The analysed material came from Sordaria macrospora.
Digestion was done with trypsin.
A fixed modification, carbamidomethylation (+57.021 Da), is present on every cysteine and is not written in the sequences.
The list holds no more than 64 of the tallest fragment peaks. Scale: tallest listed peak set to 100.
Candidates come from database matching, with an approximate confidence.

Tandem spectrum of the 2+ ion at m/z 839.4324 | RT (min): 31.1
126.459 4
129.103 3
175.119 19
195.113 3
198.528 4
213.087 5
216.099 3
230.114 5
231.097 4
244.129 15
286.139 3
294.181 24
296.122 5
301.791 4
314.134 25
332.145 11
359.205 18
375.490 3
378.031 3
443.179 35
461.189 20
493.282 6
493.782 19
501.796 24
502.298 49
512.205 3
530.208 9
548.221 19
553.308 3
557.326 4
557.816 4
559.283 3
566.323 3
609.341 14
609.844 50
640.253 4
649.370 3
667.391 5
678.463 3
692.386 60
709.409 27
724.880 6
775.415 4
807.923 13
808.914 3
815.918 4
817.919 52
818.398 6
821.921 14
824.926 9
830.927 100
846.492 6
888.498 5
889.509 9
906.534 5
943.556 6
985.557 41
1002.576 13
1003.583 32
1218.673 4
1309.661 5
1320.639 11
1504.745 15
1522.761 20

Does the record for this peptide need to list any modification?
Yes, the peptide carries acetylation on the N-terminus.

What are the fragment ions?
y1 +R: 175.12
y3 +PS: 359.21
y6 +PPR: 709.41
y9 +PPV: 1002.58
y9++: 501.80
y11++ +SQ: 609.34
b2 +(+42.01)-ST: 231.10
b3 +T: 332.15
b4 +E: 461.19
b5 +S: 548.22
y6-NH3: 692.39
y8-NH3: 888.50
y9-NH3: 985.56
y9-NH3++: 493.28
b2-H2O: 213.09
b3-H2O: 314.13
b4-H2O: 443.18
b5-H2O: 530.21
p-NH3++: 830.93
PP internal: 195.11
SQ internal: 216.10
PPV internal: 294.18

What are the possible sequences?
(+42.01)-STTESQPPVPPRPSR
Probability: 99%
Lower-ranked matches: none close

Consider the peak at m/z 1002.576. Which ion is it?
At m/z 1002.576 the ion is y9, which denotes the last 9 residues (PPVPPRPSR), charge 1+.

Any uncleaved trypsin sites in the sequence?
It has none.

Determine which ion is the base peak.
Identity of m/z 830.927: p-NH3++ - the whole peptide after loss of ammonia.